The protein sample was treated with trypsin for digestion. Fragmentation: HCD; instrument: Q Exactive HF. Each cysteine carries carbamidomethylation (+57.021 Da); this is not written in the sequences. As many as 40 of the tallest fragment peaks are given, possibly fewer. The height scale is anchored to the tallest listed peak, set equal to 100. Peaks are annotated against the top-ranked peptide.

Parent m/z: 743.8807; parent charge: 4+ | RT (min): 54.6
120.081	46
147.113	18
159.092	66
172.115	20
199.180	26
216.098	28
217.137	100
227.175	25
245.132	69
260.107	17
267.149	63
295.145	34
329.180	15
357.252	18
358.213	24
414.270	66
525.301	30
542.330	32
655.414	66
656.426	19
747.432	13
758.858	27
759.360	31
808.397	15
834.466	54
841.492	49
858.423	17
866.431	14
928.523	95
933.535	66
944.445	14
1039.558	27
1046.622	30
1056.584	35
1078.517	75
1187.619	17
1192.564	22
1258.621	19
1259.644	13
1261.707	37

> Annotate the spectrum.
y1+ (147.11), y3+ (357.25), y4+ (414.27), y5+ (542.33), y6+ (655.41), y7+ (841.49), y8+ (928.52), y9+ (1056.58), y10+ (1187.62), b2+ (245.13), b3+ (358.21), b9+ (944.45), b11+ (1258.62), b13++ (758.86), b14++ (808.40), y5-NH3+ (525.30), y9-NH3+ (1039.56), a2+ (217.14), internal QS (216.10), internal MQ (260.11), W immonium (159.09), b13++ 13C (759.36)

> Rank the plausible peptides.
MLLADQGQSWKEEVVAMQSWLQGPLK, probability 0.99
Likely co-fragmented peptide: LISQIVSSITASLR, 2+, precursor 744.44. Ions: b2+ (227.18), y7+ (747.43), y8+ (834.47), y9+ (933.54), y10+ (1046.62), y12+ (1261.71)